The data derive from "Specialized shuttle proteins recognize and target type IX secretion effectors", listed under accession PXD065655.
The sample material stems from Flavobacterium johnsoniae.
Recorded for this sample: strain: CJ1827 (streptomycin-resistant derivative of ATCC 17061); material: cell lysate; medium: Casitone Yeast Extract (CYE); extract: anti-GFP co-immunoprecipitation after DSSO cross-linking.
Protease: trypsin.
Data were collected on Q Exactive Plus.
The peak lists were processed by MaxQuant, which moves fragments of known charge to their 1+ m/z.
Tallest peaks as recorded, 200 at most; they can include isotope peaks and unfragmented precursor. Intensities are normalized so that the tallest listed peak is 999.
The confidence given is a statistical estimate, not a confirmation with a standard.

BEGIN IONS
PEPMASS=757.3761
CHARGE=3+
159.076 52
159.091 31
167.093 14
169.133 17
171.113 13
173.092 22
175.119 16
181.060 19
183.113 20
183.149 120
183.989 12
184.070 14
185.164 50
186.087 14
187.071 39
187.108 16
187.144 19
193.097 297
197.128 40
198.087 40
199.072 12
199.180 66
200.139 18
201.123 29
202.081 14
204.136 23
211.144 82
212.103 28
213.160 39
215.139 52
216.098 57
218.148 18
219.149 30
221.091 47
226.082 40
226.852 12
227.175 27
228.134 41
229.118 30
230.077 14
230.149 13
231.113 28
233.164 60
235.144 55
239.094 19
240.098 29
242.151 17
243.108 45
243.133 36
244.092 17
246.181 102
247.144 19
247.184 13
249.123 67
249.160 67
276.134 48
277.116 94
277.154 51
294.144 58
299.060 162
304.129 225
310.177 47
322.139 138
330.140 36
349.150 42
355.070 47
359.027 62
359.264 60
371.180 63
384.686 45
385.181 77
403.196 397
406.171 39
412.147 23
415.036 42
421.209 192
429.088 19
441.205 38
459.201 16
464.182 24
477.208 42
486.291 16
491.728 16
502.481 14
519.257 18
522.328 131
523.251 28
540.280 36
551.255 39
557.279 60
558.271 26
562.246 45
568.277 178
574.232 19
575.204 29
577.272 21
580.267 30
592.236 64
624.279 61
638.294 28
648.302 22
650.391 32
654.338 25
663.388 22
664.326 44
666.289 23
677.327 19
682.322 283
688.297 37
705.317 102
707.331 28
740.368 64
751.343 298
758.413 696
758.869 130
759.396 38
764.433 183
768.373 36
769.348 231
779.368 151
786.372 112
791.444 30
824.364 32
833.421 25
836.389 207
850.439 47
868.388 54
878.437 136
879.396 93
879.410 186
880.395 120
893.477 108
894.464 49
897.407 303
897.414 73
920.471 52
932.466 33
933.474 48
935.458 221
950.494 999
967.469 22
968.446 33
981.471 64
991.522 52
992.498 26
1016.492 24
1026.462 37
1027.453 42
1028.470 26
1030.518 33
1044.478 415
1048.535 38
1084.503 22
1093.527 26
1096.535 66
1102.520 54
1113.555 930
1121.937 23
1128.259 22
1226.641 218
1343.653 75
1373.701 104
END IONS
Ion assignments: 246.181 y2, 359.264 y3, 522.328 y4, 650.391 y5, 764.433 y6, 893.477 y7, 950.494 y8, 1113.555 y9, 557.279 y9^2, 1226.641 y10, 1373.701 y11, 221.091 b1, 322.139 b2, 421.209 b3, 568.277 b4, 682.322 b5, 769.348 b6, 897.407 b7, 1044.478 b8, 932.466 y8-H2O, 933.474 y8-NH3, 1096.535 y9-NH3, 1016.492 y17-H2O^2, 304.129 b2-H2O, 403.196 b3-H2O, 751.343 b6-H2O, 879.396 b7-H2O, 880.395 b7-NH3, 1026.462 b8-H2O, 1027.453 b8-NH3, 193.097 a1, 294.144 a2, 540.280 a4, 159.076 internal-GE-CO, 183.113 internal-TV-H2O, 184.070 internal-NS-H2O, 185.164 internal-LV-CO, 187.071 internal-GE, 198.087 internal-SQ-H2O, 201.123 internal-TV, 202.081 internal-NS, 213.160 internal-LV, 216.098 internal-SQ, 219.149 internal-VF-CO, 226.082 internal-EN-H2O, 243.108 internal-NQ, 244.092 internal-EN, 247.144 internal-VF, 249.160 internal-LY-CO, 276.134 internal-QF, 277.154 internal-LY, 330.140 internal-NSQ, 349.150 internal-FNS, 406.171 internal-NQY, 477.208 internal-FNSQ, 519.257 internal-NQYL, 247.184 y2 13C
Top hit: [Carbamidomethyl]-YTVFNSQFLYGENQYLVK [90%]
Modified residues: carbamidomethylation on the N-terminus; Elemental formula: C107H152N24O31; Backbone bonds with an ion: 16 of 17; Order not shown by the fragments: V17-K18